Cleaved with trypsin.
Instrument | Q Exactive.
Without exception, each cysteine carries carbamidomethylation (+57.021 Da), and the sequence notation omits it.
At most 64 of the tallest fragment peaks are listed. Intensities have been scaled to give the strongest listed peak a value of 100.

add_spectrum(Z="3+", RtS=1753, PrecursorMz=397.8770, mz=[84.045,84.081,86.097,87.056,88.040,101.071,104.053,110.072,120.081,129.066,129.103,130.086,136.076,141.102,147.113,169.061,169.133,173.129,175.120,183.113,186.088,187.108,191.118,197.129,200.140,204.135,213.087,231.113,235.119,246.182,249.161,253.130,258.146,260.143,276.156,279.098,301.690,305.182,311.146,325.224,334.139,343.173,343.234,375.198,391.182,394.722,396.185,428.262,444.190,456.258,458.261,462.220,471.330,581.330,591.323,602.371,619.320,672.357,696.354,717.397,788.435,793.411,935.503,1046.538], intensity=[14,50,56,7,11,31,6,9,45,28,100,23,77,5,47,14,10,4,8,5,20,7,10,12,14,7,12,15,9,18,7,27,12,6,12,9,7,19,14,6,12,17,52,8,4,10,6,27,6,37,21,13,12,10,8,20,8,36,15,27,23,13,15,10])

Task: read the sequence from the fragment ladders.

The precursor ion at m/z 397.8770 carries charge 3+, so its neutral mass is 1190.609 Da.

In the y series, reading runs from the C-terminus and begins at water plus a proton (19.018):
y1 147.113: +128.095 = K
y2 246.182: +99.069 = V
y3 343.234: +97.052 = P
y4 471.330: +128.096 = K
y5 602.371: +131.041 = M
y6 717.397: +115.026 = D
y7 788.435: +71.038 = A
y8 935.503: +147.068 = F
Step from the final y ion to the whole peptide (MH+): 256.11 = possibly Q + Q

Putting the steps together: (256.11 Da)FADMKPVK. This is not a full sequence.

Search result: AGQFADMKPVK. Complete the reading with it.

256.11 = AGQ (calculated 256.117)
Whole peptide: calculated 1190.612 Da, measured 1190.609.

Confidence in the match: near certain, 99%
Assignments: Imm-Q-NH3 84.045, Imm-K-NH3 84.081, Imm-D 88.040, a2 101.071, Imm-M 104.053, Imm-F 120.081, b2 129.066, y1-H2O 129.103, y1-NH3 130.086, y1 147.113, y2 246.182, y5++ 301.690, y3-H2O 325.224, FAD internal 334.139, y3 343.234, y7++ 394.722, y4 471.330, y5 602.371, y6 717.397, y7 788.435, y8 935.503, y9-NH3 1046.538